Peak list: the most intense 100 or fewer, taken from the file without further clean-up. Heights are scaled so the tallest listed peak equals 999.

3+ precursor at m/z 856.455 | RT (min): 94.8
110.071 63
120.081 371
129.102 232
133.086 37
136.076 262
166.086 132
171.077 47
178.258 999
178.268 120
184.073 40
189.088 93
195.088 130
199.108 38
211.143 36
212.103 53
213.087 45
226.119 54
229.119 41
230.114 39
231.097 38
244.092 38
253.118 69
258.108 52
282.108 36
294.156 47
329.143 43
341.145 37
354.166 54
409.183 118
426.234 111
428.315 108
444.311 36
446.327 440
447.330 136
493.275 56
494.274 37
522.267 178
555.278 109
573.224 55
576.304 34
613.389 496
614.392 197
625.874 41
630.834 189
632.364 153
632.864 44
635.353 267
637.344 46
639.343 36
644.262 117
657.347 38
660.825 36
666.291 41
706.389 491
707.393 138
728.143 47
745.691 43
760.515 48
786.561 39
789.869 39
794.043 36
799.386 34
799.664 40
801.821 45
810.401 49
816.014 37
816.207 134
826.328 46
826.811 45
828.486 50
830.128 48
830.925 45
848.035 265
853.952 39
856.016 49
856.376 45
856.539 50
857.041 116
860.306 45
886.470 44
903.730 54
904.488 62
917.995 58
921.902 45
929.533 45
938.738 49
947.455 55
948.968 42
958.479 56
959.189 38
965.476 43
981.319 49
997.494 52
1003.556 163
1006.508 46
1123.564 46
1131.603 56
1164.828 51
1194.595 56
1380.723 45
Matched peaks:
H immonium: 110.071
F immonium: 120.081
y1: 166.086
b2: 195.088
y2: 253.118
b3: 294.156
internal EAQ: 329.143
y3: 354.166
b4: 409.183
internal PTVQ: 426.234
b10-H2O++: 493.275
a5: 494.274
b5: 522.267
internal PTVQE: 555.278
b12++: 630.834
b6: 635.353
b7: 706.389
b7 isotope: 707.393
y7: 810.401
b9-H2O: 886.470
b9: 904.488
y18-NH3++: 958.479
b10: 1003.556
y10: 1123.564
y11: 1194.595
Best match: GHVDILAPTVQELAALEKEAQTSF, probability 0.90
PTMs: none; Elemental formula: C114H183N29O38; Monoisotopic mass: 2566.3279 Da; Backbone bonds with an ion: 15 of 23; From protein: ATP-dependent RNA helicase DDX1 (DDX1, Q92499); Residues: 703-726; Taxon: Homo sapiens; Precursor neutral mass: 2566.343 Da; Order not fixed by the main ion series: G1-H2, P8-T9, Q11-E12, A15-E17, K18-Q21

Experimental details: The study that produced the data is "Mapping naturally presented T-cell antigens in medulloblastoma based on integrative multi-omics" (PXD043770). The sample comes from Homo sapiens. Tissue lysed in CHAPS buffer; HLA-I (W6/32) and HLA-II (Tü39/L243) immunoaffinity purification, TFA elution, ultrafiltration; some ZipTip C18 desalted, others direct injection; label-free DDA on Orbitrap Fusion Lumos. Digestion protocol: none (no protease). Instrument: Orbitrap Fusion Lumos; fragmentation: HCD.